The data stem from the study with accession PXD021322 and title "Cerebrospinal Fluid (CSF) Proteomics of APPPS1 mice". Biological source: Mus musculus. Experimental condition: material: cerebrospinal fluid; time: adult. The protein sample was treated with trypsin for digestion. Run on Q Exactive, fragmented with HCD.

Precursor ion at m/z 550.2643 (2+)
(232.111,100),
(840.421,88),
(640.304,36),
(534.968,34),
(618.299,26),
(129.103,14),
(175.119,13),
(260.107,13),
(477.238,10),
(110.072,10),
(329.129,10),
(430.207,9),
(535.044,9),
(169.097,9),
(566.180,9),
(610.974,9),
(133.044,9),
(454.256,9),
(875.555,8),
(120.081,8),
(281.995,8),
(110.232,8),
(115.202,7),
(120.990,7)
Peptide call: C[Carbamidomethyl]VSIYSSQR [0.99]
Protein: Semaphorin-7A (Sema7a, Q9QUR8); Residues: 516-524
Peaks accounted for:
175.119 y1
477.238 y4
640.304 y5
840.421 y7
260.107 b2
329.129 b3-H2O
133.044 a1
232.111 a2